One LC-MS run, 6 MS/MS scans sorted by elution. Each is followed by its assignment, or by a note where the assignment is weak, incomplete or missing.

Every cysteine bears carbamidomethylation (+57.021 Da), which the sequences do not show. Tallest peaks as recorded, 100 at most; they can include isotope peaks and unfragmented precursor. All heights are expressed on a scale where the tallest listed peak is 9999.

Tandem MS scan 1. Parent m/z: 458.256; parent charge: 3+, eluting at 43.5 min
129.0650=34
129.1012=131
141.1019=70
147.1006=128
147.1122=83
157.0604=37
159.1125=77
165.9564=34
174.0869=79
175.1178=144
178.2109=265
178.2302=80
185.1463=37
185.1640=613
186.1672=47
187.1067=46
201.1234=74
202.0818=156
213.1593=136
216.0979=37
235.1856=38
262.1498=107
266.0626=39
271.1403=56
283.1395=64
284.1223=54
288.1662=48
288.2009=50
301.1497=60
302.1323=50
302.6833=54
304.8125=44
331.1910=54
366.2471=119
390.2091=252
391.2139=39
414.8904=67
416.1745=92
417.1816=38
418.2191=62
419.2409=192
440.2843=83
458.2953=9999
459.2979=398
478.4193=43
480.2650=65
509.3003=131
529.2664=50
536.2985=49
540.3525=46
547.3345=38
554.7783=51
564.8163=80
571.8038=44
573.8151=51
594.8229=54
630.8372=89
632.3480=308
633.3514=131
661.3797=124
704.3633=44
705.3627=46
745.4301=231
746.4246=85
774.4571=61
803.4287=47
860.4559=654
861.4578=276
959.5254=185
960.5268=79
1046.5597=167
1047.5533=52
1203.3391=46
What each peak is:
m/z 175.1178: y1
m/z 262.1498: y2
m/z 390.2091: y3
m/z 632.3480: y4
m/z 745.4301: y5
m/z 860.4559: y6
m/z 959.5254: y7
m/z 480.2650: y7^2
m/z 1046.5597: y8
m/z 213.1593: b2
m/z 571.8038: y9-H2O^2
m/z 185.1640: a2
m/z 159.1125: int SV-CO
m/z 174.0869: int NS-CO
m/z 187.1067: int SV
m/z 202.0818: int NS
m/z 216.0979: int QS
m/z 283.1395: int NSV-H2O
m/z 284.1223: int SVD-H2O
m/z 301.1497: int NSV
m/z 302.1323: int SVD
m/z 416.1745: int NSVD
m/z 186.1672: a2 13C
m/z 391.2139: y3 13C
m/z 417.1816: int NSVD 13C
m/z 633.3514: y4 13C
m/z 861.4578: y6 13C
m/z 960.5268: y7 13C
Likeliest peptide: VINSVDIK(gg)QSR
How sure: high
Chemical formula: C57H101N19O20; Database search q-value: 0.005; Observed mass: 1371.746 Da

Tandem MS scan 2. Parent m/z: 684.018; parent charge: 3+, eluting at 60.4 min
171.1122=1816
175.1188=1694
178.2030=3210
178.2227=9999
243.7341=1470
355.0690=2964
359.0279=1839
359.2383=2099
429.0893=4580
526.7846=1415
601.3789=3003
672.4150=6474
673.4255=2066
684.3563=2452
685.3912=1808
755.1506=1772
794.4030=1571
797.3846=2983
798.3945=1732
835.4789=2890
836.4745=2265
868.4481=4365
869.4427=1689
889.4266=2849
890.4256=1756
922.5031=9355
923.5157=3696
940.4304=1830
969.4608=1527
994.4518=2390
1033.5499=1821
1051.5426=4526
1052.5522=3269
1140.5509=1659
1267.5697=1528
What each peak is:
m/z 175.1188: y1
m/z 359.2383: y3
m/z 601.3789: y4
m/z 672.4150: y5
m/z 835.4789: y6
m/z 922.5031: y7
m/z 1051.5426: y8
m/z 868.4481: b8
m/z 1033.5499: y8-H2O
m/z 171.1122: a2
m/z 1052.5522: y8 13C
Likeliest peptide: TPGK(gg)EAVAMESYAK(gg)ALR
How sure: fairly high
Chemical formula: C87H144N26O29S; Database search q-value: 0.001; Observed mass: 2049.032 Da

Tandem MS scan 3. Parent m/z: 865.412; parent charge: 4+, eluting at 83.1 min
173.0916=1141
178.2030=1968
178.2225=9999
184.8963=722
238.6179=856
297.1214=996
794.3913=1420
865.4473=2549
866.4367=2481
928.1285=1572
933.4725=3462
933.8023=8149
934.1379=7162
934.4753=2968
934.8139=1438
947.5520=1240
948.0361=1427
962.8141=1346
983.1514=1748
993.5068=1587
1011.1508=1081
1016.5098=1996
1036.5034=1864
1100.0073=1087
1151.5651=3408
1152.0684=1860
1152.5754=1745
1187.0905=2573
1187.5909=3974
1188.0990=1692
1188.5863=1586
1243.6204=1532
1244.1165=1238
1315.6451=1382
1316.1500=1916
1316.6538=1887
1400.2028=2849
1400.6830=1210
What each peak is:
m/z 794.3913: y6
m/z 1036.5034: y8
m/z 1151.5651: y18^2
m/z 1187.0905: y19^2
m/z 1243.6204: y20^2
m/z 1315.6451: y22^2
m/z 933.4725: y24^3
m/z 297.1214: b3-H2O
m/z 173.0916: a2
m/z 933.8023: y24^3 13C
m/z 934.1379: y24^3 13C2
m/z 934.4753: y24^3 13C3
m/z 1152.0684: y18^2 13C
m/z 1152.5754: y18^2 13C2
m/z 1187.5909: y19^2 13C
m/z 1188.0990: y19^2 13C2
m/z 1244.1165: y20^2 13C
m/z 1316.1500: y22^2 13C
m/z 1316.6538: y22^2 13C2
Likeliest peptide: EANN(deam)GSSPAGSLADAMSQK(gg)HLQINQTFEELR
How sure: low
Observed mass: 3457.619 Da

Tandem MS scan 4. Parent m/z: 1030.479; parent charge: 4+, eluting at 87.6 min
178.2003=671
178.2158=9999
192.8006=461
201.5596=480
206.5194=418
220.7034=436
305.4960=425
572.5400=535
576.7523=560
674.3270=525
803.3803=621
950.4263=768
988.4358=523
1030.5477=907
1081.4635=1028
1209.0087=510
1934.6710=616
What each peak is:
m/z 674.3270: y5
m/z 950.4263: y7
m/z 1081.4635: y8
Likeliest peptide: ILAETQPELGTWGDGK(gg)GEDELSPEEIQMFEQENQR via the M+1 peak
How sure: low
Observed mass: 4117.887 Da (M+1 peak)

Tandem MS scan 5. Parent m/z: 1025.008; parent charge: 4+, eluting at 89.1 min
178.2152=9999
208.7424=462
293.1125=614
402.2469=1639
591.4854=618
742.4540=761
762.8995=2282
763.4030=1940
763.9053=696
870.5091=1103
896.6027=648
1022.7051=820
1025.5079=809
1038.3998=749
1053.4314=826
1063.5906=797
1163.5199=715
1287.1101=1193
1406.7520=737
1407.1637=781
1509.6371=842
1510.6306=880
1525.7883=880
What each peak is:
m/z 402.2469: y3
m/z 742.4540: y6
m/z 870.5091: y7
m/z 762.8995: y12^2
m/z 1509.6371: b15
m/z 763.4030: y12^2 13C
m/z 763.9053: y12^2 13C2
m/z 1510.6306: b15 13C
Likeliest peptide: VAYEGSDSEKGEGAEPLK(gg)VPVWEPQDWQQQLVNIR via the M+1 peak
How sure: low
Alternatives: VAYEGSDSEK(gg)GEGAEPLKVPVWEPQDWQQQLVNIR via the M+1 peak [very low]
The peaks do not settle the modification site.
Observed mass: 4096.003 Da (M+1 peak)

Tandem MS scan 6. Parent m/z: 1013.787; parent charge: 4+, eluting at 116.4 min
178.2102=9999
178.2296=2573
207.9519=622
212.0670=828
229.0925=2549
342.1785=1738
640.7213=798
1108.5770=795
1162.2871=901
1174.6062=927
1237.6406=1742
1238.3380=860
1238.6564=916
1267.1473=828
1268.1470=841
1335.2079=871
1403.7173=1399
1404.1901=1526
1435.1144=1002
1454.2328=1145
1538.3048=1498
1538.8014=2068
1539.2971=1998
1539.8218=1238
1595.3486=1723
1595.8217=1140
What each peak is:
m/z 1108.5770: y18^2
m/z 1267.1473: y21^2
m/z 1403.7173: y23^2
m/z 1538.3048: y26^2
m/z 229.0925: b2
m/z 342.1785: b3
m/z 212.0670: b2-NH3
m/z 1538.8014: y26^2 13C
m/z 1539.2971: y26^2 13C2
Likeliest peptide: NNIPEPVVIGIVWSSVMSTVEWNKK(gg)EELVAEQAIK via the M+1 peak
How sure: very low
Alternatives: NNIPEPVVIGIVWSSVMSTVEWNK(gg)KEELVAEQAIK via the M+1 peak [very low]
The peaks do not settle the modification site.
Observed mass: 4051.119 Da (M+1 peak)

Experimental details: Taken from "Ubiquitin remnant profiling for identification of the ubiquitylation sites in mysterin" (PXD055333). Biological source: Homo sapiens. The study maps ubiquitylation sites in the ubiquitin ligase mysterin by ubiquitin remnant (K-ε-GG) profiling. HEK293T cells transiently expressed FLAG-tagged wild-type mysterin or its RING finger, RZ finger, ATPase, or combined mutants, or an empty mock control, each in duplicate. Proteins were proteolysed with trypsin. Acquisition: HCD on Orbitrap Fusion Lumos.